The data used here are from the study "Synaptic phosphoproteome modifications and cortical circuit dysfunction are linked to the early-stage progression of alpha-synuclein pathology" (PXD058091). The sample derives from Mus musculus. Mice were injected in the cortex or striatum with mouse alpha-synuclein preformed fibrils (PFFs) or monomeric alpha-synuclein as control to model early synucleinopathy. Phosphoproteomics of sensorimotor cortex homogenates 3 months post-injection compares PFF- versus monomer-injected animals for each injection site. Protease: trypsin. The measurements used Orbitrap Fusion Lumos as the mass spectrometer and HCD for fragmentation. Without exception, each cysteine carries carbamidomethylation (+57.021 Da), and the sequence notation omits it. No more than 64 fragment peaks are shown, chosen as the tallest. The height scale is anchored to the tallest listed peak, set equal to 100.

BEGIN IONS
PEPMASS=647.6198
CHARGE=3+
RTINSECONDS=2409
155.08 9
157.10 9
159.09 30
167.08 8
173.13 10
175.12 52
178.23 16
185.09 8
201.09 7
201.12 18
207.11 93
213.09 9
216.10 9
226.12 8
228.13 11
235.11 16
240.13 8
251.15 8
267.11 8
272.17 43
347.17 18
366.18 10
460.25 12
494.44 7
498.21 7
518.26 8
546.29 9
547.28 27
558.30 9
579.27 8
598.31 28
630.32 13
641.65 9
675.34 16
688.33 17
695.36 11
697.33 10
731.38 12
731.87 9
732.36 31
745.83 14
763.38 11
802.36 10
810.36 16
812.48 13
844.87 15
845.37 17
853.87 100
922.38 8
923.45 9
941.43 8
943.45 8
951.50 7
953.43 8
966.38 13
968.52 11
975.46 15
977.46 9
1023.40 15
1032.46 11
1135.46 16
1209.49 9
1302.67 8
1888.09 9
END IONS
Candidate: SFSEDREDGWGQSLGDR
Estimated confidence: near certain
Mods: none; Calculated mass: 1939.8296 Da; Precursor error: +4.1 ppm; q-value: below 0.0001; Protein match: Microtubule-associated serine/threonine-protein kinase 3 (Mast3, Q3U214); Position in protein: 748-764; Taxon: Mus musculus; Observed mass: 1939.838 Da; Residues the ladder does not order: S1-F2, R6-D8, G15-D16
Matched peaks:
159.09: imm(W)
173.13: int(SL-CO)
175.12: y1
201.12: int(SL)
207.11: a2
216.10: int(QS)
235.11: b2
347.17: y3
460.25: y4
547.28: y5
675.34: y6
688.33: y12^2
732.36: y7
745.83: y13^2
810.36: y14^2
844.87: y15-H2O^2
845.37: y15-NH3^2
853.87: y15^2
966.38: b8
975.46: y9
1023.40: b9
1209.49: b10